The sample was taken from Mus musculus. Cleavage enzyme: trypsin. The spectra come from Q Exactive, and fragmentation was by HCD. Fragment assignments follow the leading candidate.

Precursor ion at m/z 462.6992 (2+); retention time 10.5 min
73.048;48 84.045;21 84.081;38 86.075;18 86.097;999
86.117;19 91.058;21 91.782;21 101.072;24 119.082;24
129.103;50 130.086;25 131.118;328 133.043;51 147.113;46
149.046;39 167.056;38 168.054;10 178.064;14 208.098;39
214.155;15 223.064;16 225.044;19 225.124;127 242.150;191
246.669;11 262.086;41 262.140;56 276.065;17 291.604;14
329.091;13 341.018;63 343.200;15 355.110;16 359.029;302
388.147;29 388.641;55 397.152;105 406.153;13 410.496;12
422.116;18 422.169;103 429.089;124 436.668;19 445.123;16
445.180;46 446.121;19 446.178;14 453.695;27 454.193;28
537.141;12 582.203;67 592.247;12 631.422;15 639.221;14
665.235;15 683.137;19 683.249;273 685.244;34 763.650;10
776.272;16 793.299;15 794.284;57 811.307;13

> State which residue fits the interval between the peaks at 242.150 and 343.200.
The gap amounts to 101.050; the matching residue is threonine (T) at residue mass 101.048.

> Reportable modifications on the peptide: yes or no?
Yes, report carbamidomethylation on C4 and carbamidomethylation on C5.

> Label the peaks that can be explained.
84.045	imm Q-NH3
84.081	imm K-NH3
86.097	imm L/I
101.072	imm Q
129.103	y1-H2O
130.086	y1-NH3
133.043	imm C(cam)
147.113	y1
214.155	a2
225.124	b2-NH3
242.150	b2
262.086	int. TC[Carbamidomethyl]
262.140	y2
276.065	int. C[Carbamidomethyl]D
291.604	y4^2+
343.200	b3
397.152	y6-H2O^2+
406.153	y6^2+
422.116	int. TC[Carbamidomethyl]C[Carbamidomethyl]
422.169	y3
453.695	precursor-H2O^2+
454.193	precursor-NH3^2+
537.141	int. TC[Carbamidomethyl]C[Carbamidomethyl]D
582.203	y4
665.235	y5-H2O
683.249	y5
793.299	y6-H2O
794.284	y6-NH3
811.307	y6

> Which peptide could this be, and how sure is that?
LQTC[Carbamidomethyl]C[Carbamidomethyl]DK
Conf.: fairly confident